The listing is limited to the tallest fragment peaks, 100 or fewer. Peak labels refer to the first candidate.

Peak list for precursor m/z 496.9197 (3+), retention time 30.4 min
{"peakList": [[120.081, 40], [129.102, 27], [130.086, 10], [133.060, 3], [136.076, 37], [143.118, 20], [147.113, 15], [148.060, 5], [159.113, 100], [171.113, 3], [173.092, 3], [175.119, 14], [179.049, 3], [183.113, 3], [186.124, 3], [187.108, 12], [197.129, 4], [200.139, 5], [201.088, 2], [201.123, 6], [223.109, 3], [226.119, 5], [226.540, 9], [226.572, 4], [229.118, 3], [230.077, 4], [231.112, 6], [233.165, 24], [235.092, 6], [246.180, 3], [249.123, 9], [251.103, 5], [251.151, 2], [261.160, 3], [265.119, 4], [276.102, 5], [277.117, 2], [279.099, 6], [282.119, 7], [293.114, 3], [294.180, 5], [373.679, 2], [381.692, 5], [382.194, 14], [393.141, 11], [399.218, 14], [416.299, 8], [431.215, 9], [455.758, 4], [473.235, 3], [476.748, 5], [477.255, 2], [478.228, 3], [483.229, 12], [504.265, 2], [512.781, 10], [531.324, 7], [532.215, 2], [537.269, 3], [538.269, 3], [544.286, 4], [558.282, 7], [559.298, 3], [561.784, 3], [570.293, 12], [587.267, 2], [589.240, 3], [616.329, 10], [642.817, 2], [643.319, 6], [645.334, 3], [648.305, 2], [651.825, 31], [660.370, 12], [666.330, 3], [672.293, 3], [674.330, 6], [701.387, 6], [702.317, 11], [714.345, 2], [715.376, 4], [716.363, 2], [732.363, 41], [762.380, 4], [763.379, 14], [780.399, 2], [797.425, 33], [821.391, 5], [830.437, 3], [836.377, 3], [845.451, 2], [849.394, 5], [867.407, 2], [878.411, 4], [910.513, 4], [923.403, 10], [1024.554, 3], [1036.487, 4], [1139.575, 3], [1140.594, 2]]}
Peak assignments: 136.076 immonium Y; 159.113 a2+; 175.119 y1+; 187.108 b2+; 200.139 y3-NH3++; 393.141 int(YDN); 399.218 y6++; 416.299 y3+; 455.758 y7++; 504.265 y8-NH3++; 512.781 y8++; 531.324 y4+; 561.784 y9-NH3++; 570.293 y9++; 642.817 y10-H2O++; 643.319 y10-NH3++; 651.825 y10++; 660.370 y5+; 780.399 y6-NH3+; 797.425 y6+; 910.513 y7+; 1024.554 y8+; 1139.575 y9+
ID: SVYDNIHEDKLR, probability 0.99
Mods: none
Monoisotopic mass: 1487.7369 Da
Matched intensity: 40%
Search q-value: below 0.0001
Protein: ATPase (Ferpe_0159, H9U9W9)
Location: 287-298
Species: Fervidobacterium pennivorans
Neutral mass: 1487.737 Da
Order not shown by the fragments: S1-V2, K10-L11

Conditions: The sample material stems from Fervidobacterium pennivorans DSM 9078. Sample conditions: strain: DSM 9078; genome: CP003260. The proteins underwent trypsin digestion. Instrument: Orbitrap Exploris 480.